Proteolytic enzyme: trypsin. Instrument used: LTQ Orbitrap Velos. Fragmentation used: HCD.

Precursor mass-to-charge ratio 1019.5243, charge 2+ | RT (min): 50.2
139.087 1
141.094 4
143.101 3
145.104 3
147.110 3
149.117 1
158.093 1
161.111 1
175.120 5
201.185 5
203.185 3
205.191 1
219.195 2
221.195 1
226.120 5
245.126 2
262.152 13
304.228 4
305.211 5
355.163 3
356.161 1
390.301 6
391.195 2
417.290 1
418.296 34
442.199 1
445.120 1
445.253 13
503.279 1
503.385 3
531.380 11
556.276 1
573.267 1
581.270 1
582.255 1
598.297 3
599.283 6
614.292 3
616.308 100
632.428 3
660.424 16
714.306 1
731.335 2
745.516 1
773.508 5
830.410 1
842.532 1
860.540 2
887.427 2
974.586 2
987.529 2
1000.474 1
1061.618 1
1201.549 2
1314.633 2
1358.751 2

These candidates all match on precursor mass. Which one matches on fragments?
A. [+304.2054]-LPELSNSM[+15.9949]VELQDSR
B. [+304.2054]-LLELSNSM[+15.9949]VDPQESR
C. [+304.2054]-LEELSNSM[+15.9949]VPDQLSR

The answer is B.

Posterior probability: 99%
Peak identities:
- 158.09: y1-NH3
- 175.12: y1
- 226.12: internal PQ
- 245.13: y2-NH3
- 262.15: y2
- 305.21: intact tag
- 355.16: internal PQE
- 356.16: internal PQE isotope
- 390.30: a1
- 391.20: y3
- 418.30: b1
- 442.20: internal PQES
- 503.39: a2
- 531.38: b2
- 598.30: y5-H2O
- 599.28: y5-NH3
- 616.31: y5
- 632.43: a3
- 660.42: b3
- 714.31: y6-NH3
- 731.34: y6
- 745.52: a4
- 773.51: b4
- 830.41: y7
- 842.53: b5-H2O
- 860.54: b5
- 974.59: b6
- 987.53: parent-CH4SO^2
- 1000.47: y9-CH4SO
- 1061.62: b7
- 1201.55: y11-CH4SO
- 1314.63: y12-CH4SO
- 1358.75: b10-CH4SO